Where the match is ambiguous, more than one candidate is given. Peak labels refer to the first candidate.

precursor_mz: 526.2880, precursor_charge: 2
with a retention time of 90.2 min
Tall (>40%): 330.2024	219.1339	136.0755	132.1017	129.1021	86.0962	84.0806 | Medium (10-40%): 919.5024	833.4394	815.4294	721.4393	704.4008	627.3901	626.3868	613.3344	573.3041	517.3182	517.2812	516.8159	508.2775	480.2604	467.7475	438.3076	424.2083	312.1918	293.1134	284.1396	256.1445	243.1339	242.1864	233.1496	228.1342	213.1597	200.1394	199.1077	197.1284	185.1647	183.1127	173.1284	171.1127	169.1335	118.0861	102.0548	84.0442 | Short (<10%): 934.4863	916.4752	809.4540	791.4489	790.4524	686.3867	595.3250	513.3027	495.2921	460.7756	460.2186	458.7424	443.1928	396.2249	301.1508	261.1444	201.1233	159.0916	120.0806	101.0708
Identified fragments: y1 +V = 118.0861 | y2 +T = 219.1339 | b2 +QV = 228.1342 | b6 = 704.4008 | b7 +E = 833.4394 | b8 +T = 934.4863 | y2-H2O = 201.1233 | b4-H2O = 460.2186 | b5-H2O = 573.3041 | b6-H2O = 686.3867 | b7-H2O = 815.4294 | b8-H2O = 916.4752 | a1 = 101.0708 | a2 = 200.1394 | parent-H2O^2 = 517.2812 | imm E-H2O = 84.0442 | imm L/I = 86.0962 | imm E = 102.0548 | imm Y = 136.0755
First choice: QVYSILETV (confidence 98%)
Mods: none | Chemical formula: C48H78N10O16 | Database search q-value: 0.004 | Taxon: Homo sapiens | Measured neutral mass: 1050.561 Da | Residues the ladder does not order: Q1-V2, Y3-L6
Looks chimeric with: KLPVPWPTL, charge 2, m/z 525.82; its peaks: y1 = 132.1017 | y2 = 233.1496 | b2 = 242.1864 | y3 = 330.2024 | b4 = 438.3076 | y5 = 613.3344 | b6 = 721.4393 | y7 = 809.4540

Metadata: In terms of species, the sample is from Homo sapiens. These are peptides measured without any protease digest. Mass spectrometer: Orbitrap Fusion. Fragmentation method: HCD.